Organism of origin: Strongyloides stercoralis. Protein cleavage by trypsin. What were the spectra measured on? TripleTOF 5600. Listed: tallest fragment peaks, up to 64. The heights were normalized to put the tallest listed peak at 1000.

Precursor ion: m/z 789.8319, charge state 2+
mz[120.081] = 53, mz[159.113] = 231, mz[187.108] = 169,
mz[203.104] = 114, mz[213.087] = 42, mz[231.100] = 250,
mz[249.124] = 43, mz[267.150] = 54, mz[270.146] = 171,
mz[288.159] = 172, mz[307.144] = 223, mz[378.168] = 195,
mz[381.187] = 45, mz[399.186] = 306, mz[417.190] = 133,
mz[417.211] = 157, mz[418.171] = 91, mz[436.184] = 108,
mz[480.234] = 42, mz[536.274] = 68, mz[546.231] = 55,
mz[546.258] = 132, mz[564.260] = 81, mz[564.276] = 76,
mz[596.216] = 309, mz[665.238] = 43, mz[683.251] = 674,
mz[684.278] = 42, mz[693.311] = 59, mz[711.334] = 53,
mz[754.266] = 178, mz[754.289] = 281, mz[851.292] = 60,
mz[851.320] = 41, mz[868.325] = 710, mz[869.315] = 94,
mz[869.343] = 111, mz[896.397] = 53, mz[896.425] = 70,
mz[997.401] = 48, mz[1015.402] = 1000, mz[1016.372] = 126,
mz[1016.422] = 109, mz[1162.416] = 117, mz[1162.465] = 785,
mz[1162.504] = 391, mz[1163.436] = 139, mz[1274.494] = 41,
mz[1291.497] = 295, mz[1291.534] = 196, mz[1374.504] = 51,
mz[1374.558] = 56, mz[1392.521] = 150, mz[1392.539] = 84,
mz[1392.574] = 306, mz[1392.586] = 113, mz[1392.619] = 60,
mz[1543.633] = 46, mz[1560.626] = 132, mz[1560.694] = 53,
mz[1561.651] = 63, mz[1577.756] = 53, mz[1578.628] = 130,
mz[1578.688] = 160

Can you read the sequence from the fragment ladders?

The precursor at m/z 789.8319 with charge 2+ has a neutral mass of 1577.649 Da.

y series, read from the C-terminus, starting from water plus a proton (19.018):
y2 307.144: +288.126 = possibly C(+57.02) + K (order not shown)
y3 436.184: +129.040 = E
y4 596.216: +160.032 = C(+57.02)
y5 683.251: +87.035 = S
y6 754.289: +71.038 = A
y7 868.325: +114.036 = N
y8 1015.402: +147.077 = F
y9 1162.465: +147.063 = F
y10 1291.497: +129.032 = E
y11 1392.539: +101.042 = T
From the end of the y ladder to the whole peptide (MH+): 186.12 = possibly S + V (order not shown)

Here is the b series, read from the N-terminus and starting from a proton (1.007):
b2 187.108: +186.101 = possibly S + V (order not shown)
b3 288.159: +101.051 = T
b5 564.260: +276.101 = possibly E + F (order not shown)
b6 711.334: +147.074 = F
b8 896.425: +185.091 = possibly A + N, or G + Q (order not shown)

Partial sequence: [186.101]TEFFNASC[+57.0215]E[288.126].

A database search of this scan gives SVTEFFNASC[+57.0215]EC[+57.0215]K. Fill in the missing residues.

Gap 186.101 -> SV (186.100)
Gap 288.126 -> C[+57.0215]K (288.126)
Peptide mass: 1577.649 Da (calculated).

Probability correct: 0.99
Labelled peaks: 307.144 is y2, 436.184 is y3, 596.216 is y4, 683.251 is y5, 754.289 is y6, 868.325 is y7, 1015.402 is y8, 1162.465 is y9, 1291.497 is y10, 1392.539 is y11, 187.108 is b2, 288.159 is b3, 564.260 is b5, 711.334 is b6, 896.425 is b8, 418.171 is y3-H2O, 665.238 is y5-H2O, 851.292 is y7-NH3, 997.401 is y8-H2O, 1274.494 is y10-NH3, 1374.558 is y11-H2O, 270.146 is b3-H2O, 399.186 is b4-H2O, 546.258 is b5-H2O, 693.311 is b6-H2O, 159.113 is a2, 536.274 is a5, 378.168 is internal TEF, 120.081 is immonium F